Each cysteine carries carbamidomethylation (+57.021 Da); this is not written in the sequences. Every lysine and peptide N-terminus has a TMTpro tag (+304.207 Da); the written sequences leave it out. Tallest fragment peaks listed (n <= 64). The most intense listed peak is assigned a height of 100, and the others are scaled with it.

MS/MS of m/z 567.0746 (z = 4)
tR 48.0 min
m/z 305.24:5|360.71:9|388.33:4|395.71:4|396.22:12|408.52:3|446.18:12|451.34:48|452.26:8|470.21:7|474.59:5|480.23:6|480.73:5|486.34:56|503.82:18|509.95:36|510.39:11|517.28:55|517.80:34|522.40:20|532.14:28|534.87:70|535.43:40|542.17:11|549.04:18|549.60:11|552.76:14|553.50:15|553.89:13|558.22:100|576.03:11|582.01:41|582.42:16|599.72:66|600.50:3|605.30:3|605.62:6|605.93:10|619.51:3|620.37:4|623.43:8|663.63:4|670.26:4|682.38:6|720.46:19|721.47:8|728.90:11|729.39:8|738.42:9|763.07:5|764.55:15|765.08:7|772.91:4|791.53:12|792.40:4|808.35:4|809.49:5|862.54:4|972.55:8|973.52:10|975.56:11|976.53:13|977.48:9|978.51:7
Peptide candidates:
- SVETSTDKADTAK (99%)
Modified residues: only the fixed ones
Calculated monoisotopic mass: 2264.2681 Da
Share of listed intensity explained: 15%
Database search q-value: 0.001
Protein: Putative lipoprotein (KY5_4782, A0A291QDC5)
Observed mass: 2264.269 Da
Order taken from the database: S1-E3, T6-K8
Labelled peaks: 451.34: y1 +K; 522.40: y2 +A; 623.43: y3 +T; 738.42: y4 +D; 809.49: y5 +A; 772.91: y9²⁺; 549.60: y10³⁺ +T; 620.37: b3 +SVE; 808.35: b5 +TS; 728.90: b8²⁺ +TDK; 605.30: y3-H2O; 503.82: b7-H2O²⁺; 452.26: y1 iso1

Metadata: The specimen is from Streptomyces formicae. Sample details: material: whole-cell biomass; medium: SFM agar; time: 5 days growth. Digestion: trypsin. MS2 spectra: CID, acquired on Orbitrap Eclipse. Fragment tolerance: 0.5 m/z.